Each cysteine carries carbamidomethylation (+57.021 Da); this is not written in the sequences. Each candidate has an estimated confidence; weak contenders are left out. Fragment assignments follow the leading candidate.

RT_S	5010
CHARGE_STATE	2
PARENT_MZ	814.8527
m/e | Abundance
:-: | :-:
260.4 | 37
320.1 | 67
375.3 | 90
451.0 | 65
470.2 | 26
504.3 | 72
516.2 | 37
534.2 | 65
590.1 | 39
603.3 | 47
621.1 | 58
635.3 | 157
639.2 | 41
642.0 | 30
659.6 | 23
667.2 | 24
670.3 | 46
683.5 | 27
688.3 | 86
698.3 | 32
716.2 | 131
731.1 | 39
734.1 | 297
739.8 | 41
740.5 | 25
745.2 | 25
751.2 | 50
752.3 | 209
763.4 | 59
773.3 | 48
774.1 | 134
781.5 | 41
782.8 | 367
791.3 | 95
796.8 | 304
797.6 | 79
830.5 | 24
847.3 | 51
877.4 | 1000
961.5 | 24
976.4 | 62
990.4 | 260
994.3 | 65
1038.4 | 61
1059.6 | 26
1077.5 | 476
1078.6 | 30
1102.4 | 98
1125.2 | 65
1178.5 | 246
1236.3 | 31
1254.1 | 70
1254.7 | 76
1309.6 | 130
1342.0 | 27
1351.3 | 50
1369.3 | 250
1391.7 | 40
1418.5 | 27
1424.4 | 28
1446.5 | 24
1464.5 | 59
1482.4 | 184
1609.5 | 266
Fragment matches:
375.3,y3
504.3,y4
635.3,y5
763.4,y6
877.4,y8
990.4,y9
1077.5,y10
1178.5,y11
1309.6,y12
320.1,b3
451.0,b4
639.2,b6
752.3,b7
994.3,b10
1369.3,b13
1482.4,b14
745.2,y6-H2O
1059.6,y10-H2O
534.2,b5-H2O
621.1,b6-H2O
734.1,b7-H2O
791.3,b8-H2O
976.4,b10-H2O
1078.6,y10 M+1
Best match: M[+15.9949]GDMTSLGGQMEDLK (prob. 0.98)
Molecular formula: C64H109N17O26S3
Share of listed intensity explained: 60%
From protein: Spider silk-constituting element SpiCE-NMa1 (SpiCE-NMa1, A0A8X6WFD3)
Species: Trichonephila clavipes
Peptide ends: one end was not made by the enzyme
Residues the ladder does not order: M1-D3

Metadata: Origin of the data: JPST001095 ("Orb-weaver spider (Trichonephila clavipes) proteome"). Source species: Trichonephila clavipes. The sample: material: dragline silk. Proteins were proteolysed with trypsin. The instrument used was LTQ Orbitrap. Expect fragment mass errors of up to 0.5 m/z.